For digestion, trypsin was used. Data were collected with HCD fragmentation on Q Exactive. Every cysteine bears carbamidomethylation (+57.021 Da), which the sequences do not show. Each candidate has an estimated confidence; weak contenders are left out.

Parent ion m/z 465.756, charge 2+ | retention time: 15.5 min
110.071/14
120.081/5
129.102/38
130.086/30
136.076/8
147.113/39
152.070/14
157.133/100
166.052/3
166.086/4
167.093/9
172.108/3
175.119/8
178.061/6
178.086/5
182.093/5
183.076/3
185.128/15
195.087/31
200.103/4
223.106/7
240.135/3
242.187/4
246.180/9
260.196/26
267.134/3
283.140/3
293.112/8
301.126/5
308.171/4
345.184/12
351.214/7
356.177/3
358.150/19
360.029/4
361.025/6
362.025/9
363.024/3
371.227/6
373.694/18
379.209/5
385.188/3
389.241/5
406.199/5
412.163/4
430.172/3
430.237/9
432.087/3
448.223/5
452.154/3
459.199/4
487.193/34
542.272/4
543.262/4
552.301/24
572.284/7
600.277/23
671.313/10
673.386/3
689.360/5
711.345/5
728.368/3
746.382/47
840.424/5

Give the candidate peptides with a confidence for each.
AIGHYELK
Confidence: confident, 99%

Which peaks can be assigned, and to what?
147.113: y1; 260.196: y2; 389.241: y3; 552.301: y4; 689.360: y5; 345.184: y5^2; 746.382: y6; 373.694: y6^2; 430.237: y7^2; 185.128: b2; 379.209: b4; 542.272: b5; 671.313: b6; 129.102: y1-H2O; 130.086: y1-NH3; 242.187: y2-H2O; 371.227: y3-H2O; 728.368: y6-H2O; 157.133: a2; 351.214: a4; 167.093: internal-GH-CO; 195.087: internal-GH; 293.112: internal-YE; 308.171: internal-IGH; 358.150: internal-GHY; 406.199: internal-YEL; 412.163: internal-HYE-H2O; 430.172: internal-HYE; 487.193: internal-GHYE; 110.071: Imm-H; 136.076: Imm-Y

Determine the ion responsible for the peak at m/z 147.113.
Ion y1 is the peak at m/z 147.113: the last residue (K), charge 1+.